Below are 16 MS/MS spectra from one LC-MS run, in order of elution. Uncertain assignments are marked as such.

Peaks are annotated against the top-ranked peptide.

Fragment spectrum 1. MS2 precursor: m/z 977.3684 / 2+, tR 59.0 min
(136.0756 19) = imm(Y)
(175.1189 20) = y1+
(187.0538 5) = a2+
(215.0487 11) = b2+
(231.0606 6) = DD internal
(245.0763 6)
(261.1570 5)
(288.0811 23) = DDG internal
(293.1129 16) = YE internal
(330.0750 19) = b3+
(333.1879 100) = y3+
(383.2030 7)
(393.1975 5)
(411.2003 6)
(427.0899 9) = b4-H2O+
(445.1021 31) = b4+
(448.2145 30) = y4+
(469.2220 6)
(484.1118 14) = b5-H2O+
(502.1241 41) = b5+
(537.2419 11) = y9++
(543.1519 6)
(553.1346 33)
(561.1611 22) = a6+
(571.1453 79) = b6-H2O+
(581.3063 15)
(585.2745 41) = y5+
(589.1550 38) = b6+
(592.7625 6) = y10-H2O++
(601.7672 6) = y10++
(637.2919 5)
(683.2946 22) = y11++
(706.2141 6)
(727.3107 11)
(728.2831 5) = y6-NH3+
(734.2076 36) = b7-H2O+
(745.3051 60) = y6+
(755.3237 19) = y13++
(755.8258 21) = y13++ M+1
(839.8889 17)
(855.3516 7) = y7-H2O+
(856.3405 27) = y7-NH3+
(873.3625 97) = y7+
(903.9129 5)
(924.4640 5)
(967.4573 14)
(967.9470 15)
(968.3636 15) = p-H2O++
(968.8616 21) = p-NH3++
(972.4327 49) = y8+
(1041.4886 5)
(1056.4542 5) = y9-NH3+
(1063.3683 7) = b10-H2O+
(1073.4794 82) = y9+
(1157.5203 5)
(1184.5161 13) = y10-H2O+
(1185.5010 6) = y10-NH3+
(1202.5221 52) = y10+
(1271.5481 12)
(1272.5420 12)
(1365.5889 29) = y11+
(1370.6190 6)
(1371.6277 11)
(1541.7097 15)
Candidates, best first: {"C[Pyro-carbamidomethyl]ADDGSYETVQC[Carbamidomethyl]HDGTR": "75%"}
Observed mass: 1952.722 Da

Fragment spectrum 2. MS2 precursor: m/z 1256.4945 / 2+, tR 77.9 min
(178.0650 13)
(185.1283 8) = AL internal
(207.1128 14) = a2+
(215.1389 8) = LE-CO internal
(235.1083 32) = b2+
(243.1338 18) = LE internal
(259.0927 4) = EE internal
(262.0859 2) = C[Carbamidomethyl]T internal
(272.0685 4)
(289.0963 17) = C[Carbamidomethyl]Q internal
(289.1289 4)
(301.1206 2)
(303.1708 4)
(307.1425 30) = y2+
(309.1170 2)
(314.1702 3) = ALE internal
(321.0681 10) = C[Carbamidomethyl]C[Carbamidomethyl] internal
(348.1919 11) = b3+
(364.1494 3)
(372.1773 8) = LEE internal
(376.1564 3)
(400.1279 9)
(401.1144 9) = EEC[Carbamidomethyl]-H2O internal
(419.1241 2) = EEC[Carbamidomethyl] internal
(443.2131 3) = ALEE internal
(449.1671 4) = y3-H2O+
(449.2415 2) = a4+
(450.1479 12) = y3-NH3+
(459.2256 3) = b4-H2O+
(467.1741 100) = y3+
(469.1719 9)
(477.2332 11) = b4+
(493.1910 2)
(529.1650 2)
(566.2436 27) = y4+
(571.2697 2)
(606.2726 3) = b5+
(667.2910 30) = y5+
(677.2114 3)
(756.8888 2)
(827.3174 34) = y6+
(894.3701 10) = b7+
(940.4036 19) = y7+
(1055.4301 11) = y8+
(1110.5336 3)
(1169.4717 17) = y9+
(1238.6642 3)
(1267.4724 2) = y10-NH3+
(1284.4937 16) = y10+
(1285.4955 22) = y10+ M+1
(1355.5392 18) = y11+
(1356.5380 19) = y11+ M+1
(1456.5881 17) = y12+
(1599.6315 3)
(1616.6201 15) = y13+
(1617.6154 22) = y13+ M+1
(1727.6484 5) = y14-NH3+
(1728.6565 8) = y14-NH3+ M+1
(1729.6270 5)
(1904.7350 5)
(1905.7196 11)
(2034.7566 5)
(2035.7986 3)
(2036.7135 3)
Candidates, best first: {"YALEEC[Carbamidomethyl]QC[Carbamidomethyl]TADNDLC[Carbamidomethyl]TVC[Carbamidomethyl]C[Carbamidomethyl]K picked at isotope +2": "99%"}
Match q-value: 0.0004
Observed mass: 2510.974 Da (M+2 peak)

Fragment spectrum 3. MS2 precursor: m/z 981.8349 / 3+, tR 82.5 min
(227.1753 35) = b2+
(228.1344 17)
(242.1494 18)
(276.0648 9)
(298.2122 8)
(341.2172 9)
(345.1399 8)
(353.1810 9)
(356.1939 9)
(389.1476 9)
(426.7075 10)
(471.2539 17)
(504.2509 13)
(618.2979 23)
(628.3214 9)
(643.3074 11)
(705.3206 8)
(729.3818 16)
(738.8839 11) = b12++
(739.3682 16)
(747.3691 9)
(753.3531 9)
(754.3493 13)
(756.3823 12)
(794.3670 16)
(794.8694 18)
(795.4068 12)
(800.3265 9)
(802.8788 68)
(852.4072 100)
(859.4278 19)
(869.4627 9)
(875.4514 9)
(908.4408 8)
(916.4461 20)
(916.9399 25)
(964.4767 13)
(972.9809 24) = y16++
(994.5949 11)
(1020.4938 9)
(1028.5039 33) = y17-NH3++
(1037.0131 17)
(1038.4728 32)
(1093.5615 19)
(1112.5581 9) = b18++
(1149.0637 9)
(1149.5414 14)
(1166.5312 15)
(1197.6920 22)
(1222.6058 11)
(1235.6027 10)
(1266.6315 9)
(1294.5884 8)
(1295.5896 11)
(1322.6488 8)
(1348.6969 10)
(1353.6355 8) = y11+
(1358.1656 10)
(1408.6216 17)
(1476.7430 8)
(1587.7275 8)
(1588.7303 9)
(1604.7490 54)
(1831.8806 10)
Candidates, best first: {"LLRENDEKMPIHIVYEDQPVNDFK picked at isotope +1": "55%"}
Observed mass: 2942.483 Da (M+1 peak)

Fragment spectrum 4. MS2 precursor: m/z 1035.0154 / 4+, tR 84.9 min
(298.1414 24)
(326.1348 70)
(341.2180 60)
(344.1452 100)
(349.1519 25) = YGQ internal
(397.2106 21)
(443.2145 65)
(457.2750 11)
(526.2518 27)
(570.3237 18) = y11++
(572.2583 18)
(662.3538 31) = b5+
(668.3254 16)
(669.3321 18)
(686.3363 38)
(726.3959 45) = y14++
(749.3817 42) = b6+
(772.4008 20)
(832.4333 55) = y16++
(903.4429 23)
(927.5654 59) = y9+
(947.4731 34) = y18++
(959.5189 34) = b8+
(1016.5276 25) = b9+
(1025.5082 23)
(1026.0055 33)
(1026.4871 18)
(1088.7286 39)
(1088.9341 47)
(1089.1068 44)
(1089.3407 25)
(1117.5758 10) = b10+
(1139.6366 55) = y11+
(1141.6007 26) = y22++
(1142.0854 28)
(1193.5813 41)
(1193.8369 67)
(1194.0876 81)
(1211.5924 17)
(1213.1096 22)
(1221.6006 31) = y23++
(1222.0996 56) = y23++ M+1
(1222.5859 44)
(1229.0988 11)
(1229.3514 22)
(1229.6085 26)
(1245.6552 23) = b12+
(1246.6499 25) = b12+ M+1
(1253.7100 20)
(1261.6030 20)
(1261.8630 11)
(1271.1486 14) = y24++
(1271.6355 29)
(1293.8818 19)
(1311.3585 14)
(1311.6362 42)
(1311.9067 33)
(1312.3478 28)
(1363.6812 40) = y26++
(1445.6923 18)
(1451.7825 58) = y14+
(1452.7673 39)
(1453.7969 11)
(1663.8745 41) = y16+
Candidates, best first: {"KYQELSPIGTGAYGQVC[Carbamidomethyl]SSTITEPDPTNPDGPNTVAIKK picked at isotope +3": "85%"}
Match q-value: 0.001
Observed mass: 4136.032 Da (M+3 peak)

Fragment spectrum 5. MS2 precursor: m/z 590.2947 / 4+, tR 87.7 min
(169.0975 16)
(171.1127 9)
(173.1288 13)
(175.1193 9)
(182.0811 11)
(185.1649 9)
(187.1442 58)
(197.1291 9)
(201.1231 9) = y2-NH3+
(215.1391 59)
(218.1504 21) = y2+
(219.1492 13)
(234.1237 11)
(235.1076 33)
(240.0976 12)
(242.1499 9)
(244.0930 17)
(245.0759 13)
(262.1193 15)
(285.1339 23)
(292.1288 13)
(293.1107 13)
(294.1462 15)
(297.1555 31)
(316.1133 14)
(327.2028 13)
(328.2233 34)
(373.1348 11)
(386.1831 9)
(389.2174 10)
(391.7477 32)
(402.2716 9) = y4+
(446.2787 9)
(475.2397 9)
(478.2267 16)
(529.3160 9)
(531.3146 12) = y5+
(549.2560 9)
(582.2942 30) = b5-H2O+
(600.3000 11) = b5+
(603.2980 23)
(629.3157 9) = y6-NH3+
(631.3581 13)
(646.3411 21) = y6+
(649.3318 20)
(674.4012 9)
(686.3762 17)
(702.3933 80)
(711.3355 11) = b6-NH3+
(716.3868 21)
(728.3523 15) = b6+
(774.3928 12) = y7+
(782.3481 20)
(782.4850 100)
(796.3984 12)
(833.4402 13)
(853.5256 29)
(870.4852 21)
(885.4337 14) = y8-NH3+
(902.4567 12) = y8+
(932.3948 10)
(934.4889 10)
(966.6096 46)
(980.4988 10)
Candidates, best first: {"DKNIEQLN[Deamidated]EELQQQDEAIAK picked at isotope +1": "45%", "DKNIEQLNEELQQQDEAIAK picked at isotope +2": "25%", "DKNIEQLNEELQ[Deamidated]QQDEAIAK picked at isotope +1": "10%"}
Deamidation and a 13C precursor both add about 1 Da.
Observed mass: 2357.150 Da (M+1 peak)

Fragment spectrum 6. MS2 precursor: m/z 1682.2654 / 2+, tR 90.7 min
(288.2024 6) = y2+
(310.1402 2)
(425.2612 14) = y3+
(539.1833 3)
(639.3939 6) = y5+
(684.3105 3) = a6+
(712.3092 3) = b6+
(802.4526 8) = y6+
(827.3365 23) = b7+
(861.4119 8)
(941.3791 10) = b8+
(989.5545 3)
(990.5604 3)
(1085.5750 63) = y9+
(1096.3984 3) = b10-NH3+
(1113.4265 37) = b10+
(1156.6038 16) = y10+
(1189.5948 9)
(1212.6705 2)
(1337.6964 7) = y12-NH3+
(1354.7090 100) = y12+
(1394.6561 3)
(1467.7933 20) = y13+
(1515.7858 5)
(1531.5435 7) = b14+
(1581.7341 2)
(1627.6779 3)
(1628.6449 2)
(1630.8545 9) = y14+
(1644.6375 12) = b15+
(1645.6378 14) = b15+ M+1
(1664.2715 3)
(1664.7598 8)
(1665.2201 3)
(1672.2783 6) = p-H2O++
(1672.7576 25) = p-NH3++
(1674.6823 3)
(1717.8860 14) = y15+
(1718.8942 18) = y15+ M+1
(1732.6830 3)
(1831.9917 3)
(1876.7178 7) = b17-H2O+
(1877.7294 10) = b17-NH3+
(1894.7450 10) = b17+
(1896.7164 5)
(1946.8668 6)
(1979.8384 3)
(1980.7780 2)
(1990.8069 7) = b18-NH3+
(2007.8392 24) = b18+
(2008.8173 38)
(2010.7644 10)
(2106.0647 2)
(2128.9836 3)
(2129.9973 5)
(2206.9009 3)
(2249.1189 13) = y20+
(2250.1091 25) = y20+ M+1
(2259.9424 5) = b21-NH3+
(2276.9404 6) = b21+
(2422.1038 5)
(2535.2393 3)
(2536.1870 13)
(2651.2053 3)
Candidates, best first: {"AEITC[Carbamidomethyl]HDNGDGSC[Carbamidomethyl]NISYLPTAPGEYTIHIR picked at isotope +2": "95%"}
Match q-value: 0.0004
Observed mass: 3362.516 Da (M+2 peak)

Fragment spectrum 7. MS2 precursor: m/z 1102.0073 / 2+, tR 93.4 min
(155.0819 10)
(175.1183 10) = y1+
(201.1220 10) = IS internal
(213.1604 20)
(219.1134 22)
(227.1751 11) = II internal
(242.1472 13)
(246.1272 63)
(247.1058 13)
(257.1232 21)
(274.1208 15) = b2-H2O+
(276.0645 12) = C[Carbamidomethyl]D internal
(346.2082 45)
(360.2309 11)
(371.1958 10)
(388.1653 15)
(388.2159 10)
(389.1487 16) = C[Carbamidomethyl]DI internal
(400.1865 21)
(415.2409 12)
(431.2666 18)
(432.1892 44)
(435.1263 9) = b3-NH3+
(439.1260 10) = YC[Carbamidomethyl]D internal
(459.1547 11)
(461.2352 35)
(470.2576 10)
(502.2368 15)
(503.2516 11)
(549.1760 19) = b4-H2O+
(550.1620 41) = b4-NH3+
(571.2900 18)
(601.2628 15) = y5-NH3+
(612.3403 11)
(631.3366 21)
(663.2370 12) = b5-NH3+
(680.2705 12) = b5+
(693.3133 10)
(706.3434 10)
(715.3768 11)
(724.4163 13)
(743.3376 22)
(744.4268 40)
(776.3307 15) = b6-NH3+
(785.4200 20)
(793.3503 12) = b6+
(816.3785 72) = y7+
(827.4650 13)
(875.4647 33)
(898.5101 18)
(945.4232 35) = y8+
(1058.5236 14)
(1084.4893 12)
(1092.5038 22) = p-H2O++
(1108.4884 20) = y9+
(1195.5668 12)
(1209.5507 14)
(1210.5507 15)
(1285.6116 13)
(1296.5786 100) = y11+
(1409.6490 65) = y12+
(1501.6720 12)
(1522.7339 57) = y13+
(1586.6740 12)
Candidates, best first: {"QYC[Carbamidomethyl]DIIISTYEPTEEGQR picked at isotope +1": "90%"}
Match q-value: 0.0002
Observed mass: 2202.000 Da (M+1 peak)

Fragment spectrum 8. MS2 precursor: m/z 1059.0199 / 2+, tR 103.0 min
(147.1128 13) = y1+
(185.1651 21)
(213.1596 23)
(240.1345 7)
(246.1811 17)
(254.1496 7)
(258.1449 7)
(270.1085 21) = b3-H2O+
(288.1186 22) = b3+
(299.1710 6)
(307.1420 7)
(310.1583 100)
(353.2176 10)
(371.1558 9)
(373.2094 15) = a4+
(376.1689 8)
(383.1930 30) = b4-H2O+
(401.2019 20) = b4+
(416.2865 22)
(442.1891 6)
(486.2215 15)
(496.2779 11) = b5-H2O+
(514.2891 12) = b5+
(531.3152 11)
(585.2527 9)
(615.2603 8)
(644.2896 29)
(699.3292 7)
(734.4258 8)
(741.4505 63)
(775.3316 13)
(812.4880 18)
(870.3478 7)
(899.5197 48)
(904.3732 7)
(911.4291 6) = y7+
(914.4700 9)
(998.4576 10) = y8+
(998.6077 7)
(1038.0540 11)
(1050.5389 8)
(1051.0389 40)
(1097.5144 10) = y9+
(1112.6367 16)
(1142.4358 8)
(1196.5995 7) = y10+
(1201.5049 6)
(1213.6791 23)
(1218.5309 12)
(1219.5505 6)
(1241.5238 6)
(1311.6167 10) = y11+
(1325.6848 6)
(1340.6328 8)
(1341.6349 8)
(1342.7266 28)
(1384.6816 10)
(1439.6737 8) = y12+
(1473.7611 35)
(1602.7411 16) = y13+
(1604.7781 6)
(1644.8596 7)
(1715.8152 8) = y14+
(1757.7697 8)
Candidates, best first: {"DATIIYQDVVSSHEYTFK picked at isotope +1": "99%"}
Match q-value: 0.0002
Observed mass: 2116.025 Da (M+1 peak)

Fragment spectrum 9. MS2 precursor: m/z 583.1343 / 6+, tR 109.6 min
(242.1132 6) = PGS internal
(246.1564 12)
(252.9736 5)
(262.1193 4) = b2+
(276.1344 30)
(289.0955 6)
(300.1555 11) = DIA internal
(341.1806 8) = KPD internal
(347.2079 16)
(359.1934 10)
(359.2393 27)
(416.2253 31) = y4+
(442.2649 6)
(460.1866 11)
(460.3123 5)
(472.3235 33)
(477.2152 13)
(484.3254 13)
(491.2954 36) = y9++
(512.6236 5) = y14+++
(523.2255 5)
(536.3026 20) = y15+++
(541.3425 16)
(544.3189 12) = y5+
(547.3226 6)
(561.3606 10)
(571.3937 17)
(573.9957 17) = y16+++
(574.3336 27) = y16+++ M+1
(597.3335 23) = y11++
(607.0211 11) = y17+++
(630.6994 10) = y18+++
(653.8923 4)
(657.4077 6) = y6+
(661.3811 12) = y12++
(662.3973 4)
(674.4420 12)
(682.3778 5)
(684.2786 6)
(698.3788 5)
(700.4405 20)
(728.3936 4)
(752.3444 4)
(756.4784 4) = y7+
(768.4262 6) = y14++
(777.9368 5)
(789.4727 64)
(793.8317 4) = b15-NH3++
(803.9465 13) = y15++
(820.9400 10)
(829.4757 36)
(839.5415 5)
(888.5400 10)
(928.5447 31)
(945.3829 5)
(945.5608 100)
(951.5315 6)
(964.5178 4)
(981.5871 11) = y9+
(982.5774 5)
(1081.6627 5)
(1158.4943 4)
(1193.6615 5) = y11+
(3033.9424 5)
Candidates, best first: {"FNDGDTISHDIADTTAVLADVKPDPQVLKPGSR picked at isotope +1": "90%"}
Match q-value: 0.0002
Observed mass: 3492.762 Da (M+1 peak)

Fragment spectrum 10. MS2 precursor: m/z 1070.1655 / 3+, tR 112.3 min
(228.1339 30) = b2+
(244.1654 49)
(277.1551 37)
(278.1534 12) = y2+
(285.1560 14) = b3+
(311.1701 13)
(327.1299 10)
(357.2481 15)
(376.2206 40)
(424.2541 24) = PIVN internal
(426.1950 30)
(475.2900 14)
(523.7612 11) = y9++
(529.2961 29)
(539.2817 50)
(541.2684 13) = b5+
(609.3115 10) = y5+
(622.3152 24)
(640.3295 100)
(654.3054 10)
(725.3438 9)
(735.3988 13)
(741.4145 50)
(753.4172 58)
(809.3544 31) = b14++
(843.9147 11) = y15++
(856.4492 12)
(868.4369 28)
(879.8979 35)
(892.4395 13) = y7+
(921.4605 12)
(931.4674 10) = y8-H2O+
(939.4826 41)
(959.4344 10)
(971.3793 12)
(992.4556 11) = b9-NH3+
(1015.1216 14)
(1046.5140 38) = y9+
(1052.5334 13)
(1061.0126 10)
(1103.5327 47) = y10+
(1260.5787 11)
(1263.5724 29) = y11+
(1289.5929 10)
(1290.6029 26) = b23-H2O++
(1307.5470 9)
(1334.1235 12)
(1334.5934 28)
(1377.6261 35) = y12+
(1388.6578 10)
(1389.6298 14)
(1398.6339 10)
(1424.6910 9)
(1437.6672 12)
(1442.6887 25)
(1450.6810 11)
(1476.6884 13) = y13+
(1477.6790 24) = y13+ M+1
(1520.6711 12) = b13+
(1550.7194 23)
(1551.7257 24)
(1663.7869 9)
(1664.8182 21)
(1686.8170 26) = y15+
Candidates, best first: {"INGQQFSAYC[Carbamidomethyl]HVDPIVNC[Carbamidomethyl]GPGPWTMVMK picked at isotope +2": "90%"}
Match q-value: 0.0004
Observed mass: 3207.475 Da (M+2 peak)

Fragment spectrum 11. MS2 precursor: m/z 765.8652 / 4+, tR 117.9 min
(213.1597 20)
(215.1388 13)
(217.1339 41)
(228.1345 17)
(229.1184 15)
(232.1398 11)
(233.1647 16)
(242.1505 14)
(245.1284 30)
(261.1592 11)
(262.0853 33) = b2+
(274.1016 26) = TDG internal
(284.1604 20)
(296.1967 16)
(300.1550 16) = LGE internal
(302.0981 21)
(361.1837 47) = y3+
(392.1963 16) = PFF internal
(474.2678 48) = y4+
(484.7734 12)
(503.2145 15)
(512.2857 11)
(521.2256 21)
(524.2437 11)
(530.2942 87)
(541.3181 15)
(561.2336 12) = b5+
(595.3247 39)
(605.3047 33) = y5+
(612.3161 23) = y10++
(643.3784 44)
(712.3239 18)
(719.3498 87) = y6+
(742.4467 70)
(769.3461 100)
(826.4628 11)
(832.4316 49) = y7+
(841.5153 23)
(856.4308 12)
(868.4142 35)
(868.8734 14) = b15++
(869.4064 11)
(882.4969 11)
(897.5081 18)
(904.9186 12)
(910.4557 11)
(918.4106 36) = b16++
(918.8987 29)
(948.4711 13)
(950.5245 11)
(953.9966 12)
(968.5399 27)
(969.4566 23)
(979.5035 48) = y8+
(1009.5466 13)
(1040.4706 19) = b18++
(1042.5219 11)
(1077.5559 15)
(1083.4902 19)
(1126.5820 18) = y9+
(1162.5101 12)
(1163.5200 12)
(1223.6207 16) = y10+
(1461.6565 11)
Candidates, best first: {"TC[Carbamidomethyl]LGEIDKC[Carbamidomethyl]KEETDGVPFFLNMLGER picked at isotope +2": "90%"}
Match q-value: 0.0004
Observed mass: 3059.432 Da (M+2 peak)

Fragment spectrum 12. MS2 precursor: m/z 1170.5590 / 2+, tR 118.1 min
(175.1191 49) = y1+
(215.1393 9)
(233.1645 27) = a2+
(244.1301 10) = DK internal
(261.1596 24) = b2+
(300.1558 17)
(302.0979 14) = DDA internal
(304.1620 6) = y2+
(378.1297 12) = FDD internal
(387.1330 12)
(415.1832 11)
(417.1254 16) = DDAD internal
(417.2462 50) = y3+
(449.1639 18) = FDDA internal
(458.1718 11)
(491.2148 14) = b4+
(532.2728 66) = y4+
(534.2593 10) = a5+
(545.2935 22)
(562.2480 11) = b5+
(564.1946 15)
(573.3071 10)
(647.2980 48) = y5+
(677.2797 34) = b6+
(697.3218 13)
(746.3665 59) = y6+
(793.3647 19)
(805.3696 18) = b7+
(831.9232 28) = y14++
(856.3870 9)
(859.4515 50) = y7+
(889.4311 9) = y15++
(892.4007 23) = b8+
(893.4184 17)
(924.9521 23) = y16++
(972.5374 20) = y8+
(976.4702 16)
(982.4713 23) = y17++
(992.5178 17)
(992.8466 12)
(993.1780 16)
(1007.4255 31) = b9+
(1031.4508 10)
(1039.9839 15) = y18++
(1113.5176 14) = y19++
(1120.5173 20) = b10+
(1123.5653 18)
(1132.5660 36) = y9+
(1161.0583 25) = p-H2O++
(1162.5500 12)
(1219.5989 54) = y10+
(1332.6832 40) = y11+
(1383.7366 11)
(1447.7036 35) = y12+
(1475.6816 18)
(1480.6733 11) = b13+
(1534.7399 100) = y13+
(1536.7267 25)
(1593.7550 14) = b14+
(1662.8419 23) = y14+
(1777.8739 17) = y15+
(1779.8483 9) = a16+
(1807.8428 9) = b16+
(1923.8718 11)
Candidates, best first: {"IFDDADKSDLSC[Carbamidomethyl]IIVDDIER picked at isotope +1": "99%"}
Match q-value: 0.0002
Observed mass: 2339.103 Da (M+1 peak)

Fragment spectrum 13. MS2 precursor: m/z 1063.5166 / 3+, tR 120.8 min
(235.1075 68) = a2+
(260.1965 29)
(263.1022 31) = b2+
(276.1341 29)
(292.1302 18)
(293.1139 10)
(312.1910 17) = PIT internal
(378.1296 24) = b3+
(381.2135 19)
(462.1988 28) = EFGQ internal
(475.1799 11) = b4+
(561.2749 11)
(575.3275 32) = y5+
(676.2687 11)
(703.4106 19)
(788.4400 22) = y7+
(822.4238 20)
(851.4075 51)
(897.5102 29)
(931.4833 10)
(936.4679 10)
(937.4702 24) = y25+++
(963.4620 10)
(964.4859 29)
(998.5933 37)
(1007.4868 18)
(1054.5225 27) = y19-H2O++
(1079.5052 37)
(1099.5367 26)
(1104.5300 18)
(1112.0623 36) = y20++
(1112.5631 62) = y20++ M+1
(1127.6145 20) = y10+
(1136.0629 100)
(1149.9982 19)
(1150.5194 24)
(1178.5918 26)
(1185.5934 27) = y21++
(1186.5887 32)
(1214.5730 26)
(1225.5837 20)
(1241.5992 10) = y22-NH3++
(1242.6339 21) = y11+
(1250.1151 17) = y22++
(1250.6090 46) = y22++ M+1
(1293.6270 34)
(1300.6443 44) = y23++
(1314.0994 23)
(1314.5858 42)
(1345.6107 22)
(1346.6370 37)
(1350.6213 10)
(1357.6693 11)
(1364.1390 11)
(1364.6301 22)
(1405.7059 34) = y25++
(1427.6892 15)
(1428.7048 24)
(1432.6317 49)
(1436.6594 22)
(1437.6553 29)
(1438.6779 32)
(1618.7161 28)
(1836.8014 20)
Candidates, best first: {"DFDPITEFPIHTAEFGQDEPINVGWGKK picked at isotope +1": "90%"}
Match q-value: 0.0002
Observed mass: 3187.528 Da (M+1 peak)

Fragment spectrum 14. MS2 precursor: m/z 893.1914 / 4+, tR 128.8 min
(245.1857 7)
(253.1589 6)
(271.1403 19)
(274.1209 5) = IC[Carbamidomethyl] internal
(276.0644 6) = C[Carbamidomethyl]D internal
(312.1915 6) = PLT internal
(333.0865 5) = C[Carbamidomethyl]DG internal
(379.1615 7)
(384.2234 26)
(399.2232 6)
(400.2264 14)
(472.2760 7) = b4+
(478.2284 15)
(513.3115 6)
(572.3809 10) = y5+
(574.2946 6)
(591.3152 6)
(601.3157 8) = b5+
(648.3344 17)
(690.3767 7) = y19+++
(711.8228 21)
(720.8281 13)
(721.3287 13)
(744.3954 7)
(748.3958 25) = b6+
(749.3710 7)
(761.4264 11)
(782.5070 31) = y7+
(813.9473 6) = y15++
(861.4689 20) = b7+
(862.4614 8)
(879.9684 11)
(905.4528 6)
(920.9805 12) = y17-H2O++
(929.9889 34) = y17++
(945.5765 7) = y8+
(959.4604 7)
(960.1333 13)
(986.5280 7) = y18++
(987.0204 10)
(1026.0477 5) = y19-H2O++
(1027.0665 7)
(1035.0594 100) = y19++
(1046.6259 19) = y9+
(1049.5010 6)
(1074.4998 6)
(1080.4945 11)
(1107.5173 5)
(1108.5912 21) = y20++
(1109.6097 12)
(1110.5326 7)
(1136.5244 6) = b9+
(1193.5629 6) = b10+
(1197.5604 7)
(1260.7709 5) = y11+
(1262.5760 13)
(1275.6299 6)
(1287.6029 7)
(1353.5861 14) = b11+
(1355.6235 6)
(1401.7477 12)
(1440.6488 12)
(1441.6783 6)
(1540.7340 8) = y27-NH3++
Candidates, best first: {"TKIEEFIC[Carbamidomethyl]DGC[Carbamidomethyl]FPLTMGGDHTITYPILQAIK picked at isotope +1": "99%"}
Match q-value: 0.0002
Observed mass: 3568.736 Da (M+1 peak)

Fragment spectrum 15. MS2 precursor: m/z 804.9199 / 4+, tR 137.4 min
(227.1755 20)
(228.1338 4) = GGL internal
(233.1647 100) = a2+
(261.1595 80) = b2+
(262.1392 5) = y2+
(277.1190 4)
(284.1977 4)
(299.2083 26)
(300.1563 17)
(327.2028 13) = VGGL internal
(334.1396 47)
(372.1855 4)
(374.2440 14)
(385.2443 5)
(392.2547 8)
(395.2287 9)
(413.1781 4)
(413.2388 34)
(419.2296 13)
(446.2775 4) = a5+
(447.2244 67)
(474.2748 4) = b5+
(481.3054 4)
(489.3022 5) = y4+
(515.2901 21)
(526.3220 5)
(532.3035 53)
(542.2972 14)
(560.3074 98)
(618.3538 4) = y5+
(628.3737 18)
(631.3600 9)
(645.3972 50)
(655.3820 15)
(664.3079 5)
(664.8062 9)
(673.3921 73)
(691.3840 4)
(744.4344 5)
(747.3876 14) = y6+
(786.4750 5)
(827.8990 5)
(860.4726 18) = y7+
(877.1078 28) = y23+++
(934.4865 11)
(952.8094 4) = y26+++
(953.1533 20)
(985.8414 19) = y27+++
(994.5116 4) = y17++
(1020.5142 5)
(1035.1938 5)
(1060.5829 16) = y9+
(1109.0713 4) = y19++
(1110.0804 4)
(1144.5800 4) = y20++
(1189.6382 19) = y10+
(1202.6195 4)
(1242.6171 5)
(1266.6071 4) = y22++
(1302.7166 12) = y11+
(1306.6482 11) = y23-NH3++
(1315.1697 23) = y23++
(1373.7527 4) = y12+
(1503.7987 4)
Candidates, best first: {"IFVGGLPEDATKEDIQEAIESLLEEKVDK picked at isotope +1": "99%"}
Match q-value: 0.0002
Observed mass: 3215.650 Da (M+1 peak)

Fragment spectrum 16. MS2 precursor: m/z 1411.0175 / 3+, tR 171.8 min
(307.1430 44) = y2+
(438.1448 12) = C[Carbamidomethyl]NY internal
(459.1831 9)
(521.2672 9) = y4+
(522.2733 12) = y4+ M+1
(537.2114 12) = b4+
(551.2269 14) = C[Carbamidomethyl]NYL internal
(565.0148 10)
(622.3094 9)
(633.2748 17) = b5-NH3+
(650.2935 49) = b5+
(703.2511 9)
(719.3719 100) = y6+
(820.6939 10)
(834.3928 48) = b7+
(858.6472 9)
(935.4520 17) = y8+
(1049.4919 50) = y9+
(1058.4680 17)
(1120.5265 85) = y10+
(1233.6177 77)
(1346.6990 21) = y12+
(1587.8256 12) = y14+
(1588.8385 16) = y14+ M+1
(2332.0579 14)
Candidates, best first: {"VC[Carbamidomethyl]NYLPSQIASEC[Carbamidomethyl]NAIVSEYGSTVLQIIANTDPTTLC[Carbamidomethyl]K picked at isotope +1": "65%", "VC[Carbamidomethyl]NYLPSQIASEC[Carbamidomethyl]N[Deamidated]AIVSEYGSTVLQIIANTDPTTLC[Carbamidomethyl]K": "10%", "VC[Carbamidomethyl]NYLPSQIASEC[Carbamidomethyl]NAIVSEYGSTVLQ[Deamidated]IIANTDPTTLC[Carbamidomethyl]K": "10%"}
Deamidation and a 13C precursor both add about 1 Da.
Observed mass: 4230.031 Da (M+1 peak)

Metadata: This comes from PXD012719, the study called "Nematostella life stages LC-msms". Species of origin: Nematostella vectensis. Proteins were subjected to digestion with trypsin. Note that the data were acquired on Q Exactive with HCD fragmentation.